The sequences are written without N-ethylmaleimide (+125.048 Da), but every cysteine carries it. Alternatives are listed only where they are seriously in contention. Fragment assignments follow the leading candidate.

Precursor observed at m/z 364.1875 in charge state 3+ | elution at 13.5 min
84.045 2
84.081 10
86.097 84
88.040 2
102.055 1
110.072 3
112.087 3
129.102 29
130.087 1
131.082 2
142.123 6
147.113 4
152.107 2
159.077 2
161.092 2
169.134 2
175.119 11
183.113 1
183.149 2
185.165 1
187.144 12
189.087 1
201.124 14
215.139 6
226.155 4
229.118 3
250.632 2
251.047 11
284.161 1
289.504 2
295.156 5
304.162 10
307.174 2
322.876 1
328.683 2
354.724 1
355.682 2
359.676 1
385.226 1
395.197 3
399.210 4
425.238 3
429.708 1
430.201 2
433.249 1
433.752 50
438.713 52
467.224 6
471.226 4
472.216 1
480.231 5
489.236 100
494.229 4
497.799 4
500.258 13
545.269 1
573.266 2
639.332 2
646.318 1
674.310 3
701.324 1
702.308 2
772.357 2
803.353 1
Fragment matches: 175.119 = y1, 304.162 = y2, 295.156 = y4^2, 359.676 = y5^2, 395.197 = y6^2, 438.713 = y7^2, 489.236 = y8^2, 215.139 = b2, 701.324 = y5-NH3, 772.357 = y6-NH3, 429.708 = y7-H2O^2, 430.201 = y7-NH3^2, 480.231 = y8-H2O^2, 284.161 = b3-H2O, 187.144 = a2, 131.082 = internal SA-CO, 159.077 = internal SA, 161.092 = internal TS-CO, 189.087 = internal TS, 84.045 = immonium E-H2O, 86.097 = immonium L/I, 102.055 = immonium E, 112.087 = immonium R-NH3
Putative peptide: ITSAEREER, probability 99%
Molecular formula: C43H75N15O18
Calculated monoisotopic mass: 1089.5415 Da
Matched intensity: 60%
Cleavages seen: 7 of 8
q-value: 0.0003
Taxon: Drosophila melanogaster
Observed mass: 1089.541 Da

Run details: This sample is of Drosophila melanogaster origin. Sample details: strain: S2R+; material: cells; genotype: control knockdown (lacZ dsRNA). Proteins were digested with trypsin. Instrument: Q Exactive Plus; fragmentation: HCD.